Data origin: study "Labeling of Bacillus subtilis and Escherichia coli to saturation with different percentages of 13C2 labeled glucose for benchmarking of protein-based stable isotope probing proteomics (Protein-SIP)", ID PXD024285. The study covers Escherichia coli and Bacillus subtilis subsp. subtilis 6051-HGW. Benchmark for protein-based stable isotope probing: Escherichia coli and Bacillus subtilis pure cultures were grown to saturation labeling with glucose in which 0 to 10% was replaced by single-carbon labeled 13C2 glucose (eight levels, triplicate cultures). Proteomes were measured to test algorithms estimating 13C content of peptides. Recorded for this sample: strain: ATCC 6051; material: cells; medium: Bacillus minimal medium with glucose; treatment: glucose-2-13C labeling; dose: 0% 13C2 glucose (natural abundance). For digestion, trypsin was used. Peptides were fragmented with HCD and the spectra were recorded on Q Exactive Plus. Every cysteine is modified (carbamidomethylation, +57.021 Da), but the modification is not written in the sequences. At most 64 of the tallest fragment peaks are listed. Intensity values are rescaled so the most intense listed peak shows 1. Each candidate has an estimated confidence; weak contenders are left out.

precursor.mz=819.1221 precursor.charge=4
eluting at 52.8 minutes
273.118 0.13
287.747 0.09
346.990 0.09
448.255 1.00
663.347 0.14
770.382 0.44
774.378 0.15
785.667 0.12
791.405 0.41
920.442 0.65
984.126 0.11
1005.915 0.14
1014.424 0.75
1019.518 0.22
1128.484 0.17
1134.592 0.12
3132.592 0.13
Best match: GSGAKPGTNPETCSHCGGSGQLNVEQNTPFGK
Conf.: 0.90
Elemental formula: C133H209N43O50S2 | Calculated monoisotopic mass: 3272.4575 Da | Precursor mass error: +0.6 ppm | Share of listed intensity explained: 83% | Bonds covered: 8 of 31 | Neutral mass: 3272.459 Da | Order not fixed by the main ion series: G1-A4, K5-N9, P10-Q21, L22-N23, N27-T28, P29-K32
Fragment annotation:
  448.26 y4
  663.35 y6 +NT
  791.41 y7 +Q
  920.44 y8 +E
  1019.52 y9 +V
  273.12 b4
  770.38 b9
  1014.42 b21++
  774.38 y7-NH3
  1005.92 b21-NH3++